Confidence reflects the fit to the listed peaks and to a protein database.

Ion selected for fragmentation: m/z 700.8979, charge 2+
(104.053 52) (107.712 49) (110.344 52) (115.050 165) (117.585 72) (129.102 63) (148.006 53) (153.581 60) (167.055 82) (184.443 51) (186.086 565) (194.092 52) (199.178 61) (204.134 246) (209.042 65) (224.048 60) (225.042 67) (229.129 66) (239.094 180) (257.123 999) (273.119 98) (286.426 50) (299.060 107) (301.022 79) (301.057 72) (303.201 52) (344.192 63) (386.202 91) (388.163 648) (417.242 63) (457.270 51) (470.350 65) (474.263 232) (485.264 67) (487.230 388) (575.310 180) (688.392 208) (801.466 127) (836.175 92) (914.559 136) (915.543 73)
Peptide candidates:
1) [+43.0058]-AAAMVLIITGNVGK 90%
Modifications: carbamylation on the N-terminus
Precursor mass error: -3.2 ppm
Bonds covered: 11 of 13
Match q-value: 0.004
Precursor neutral mass: 1399.781 Da
Order not fixed by the main ion series: G13-K14
Matched peaks: 104.053 imm. M; 115.050 b1; 129.102 y1-H2O; 186.086 b2; 204.134 y2; 229.129 a3; 257.123 b3; 273.119 TGN internal; 303.201 y3; 386.202 ITGN internal; 388.163 b4; 417.242 y4; 474.263 y5; 487.230 b5; 575.310 y6; 688.392 y7; 914.559 y9

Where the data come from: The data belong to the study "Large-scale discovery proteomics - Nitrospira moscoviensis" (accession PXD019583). Sample organism: Nitrospira moscoviensis. Conditions of this sample: run type: fraction series; strain: M-1; genome: NZ_CP011801.1; material: cells; medium: NOB mineral salts medium with nitrite; setting: membrane bioreactor, steady state; extract: soluble protein fraction, high pH reversed-phase fractionated; fraction: high pH fraction 2. Digest: trypsin. Which instrument? Q Exactive.